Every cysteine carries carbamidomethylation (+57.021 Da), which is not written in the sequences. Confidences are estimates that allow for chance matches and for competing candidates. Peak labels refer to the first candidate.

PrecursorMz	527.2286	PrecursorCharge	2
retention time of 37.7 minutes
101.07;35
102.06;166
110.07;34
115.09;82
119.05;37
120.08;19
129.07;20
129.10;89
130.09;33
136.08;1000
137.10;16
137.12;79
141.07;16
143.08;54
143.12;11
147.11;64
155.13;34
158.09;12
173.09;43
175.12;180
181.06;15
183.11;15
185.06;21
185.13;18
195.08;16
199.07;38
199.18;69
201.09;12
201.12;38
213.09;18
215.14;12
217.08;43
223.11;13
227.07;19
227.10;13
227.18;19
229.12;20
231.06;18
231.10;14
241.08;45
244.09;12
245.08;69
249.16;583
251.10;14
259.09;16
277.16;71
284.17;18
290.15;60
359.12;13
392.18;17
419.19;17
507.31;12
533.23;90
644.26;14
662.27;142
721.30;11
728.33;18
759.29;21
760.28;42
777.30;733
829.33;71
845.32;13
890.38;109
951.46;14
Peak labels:
| m/z | ion |
|---|---|
| 175.12 | y1+ |
| 290.15 | y2+ |
| 419.19 | y3+ |
| 533.23 | y4+ |
| 662.27 | y5+ |
| 777.30 | y6+ |
| 890.38 | y7+ |
| 277.16 | b2+ |
| 392.18 | b3+ |
| 158.09 | y1-NH3+ |
| 644.26 | y5-H2O+ |
| 759.29 | y6-H2O+ |
| 760.28 | y6-NH3+ |
| 249.16 | a2+ |
| 201.12 | internal-ID-CO |
| 217.08 | internal-DE-CO |
| 227.07 | internal-DE-H2O |
| 229.12 | internal-ID |
| 244.09 | internal-EN |
| 245.08 | internal-DE |
| 359.12 | internal-DEN |
| 102.06 | imm(E) |
| 136.08 | imm(Y) |
Plausible peptides:
* YIDENQ[+0.9840]DR: strong, 95%
Modifications: deamidation on Q6 | Elemental formula: C43H64N12O19 | Calculated monoisotopic mass: 1052.4411 Da | From protein: Cytosolic non-specific dipeptidase (CNDP2, Q96KP4) | Position in protein: 10-17 | Protein's organism: Homo sapiens | Precursor neutral mass: 1052.443 Da | Order not shown by the fragments: none

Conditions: The material is from Homo sapiens. Sample conditions: material: formalin-fixed paraffin-embedded tumor tissue; clinical group: diffuse large B-cell lymphoma; mixed: patient tumor and super-SILAC cell line standard; extract: tryptic peptides, strong anion exchange fractionation. Proteins were subjected to digestion with trypsin. Fragmentation | HCD.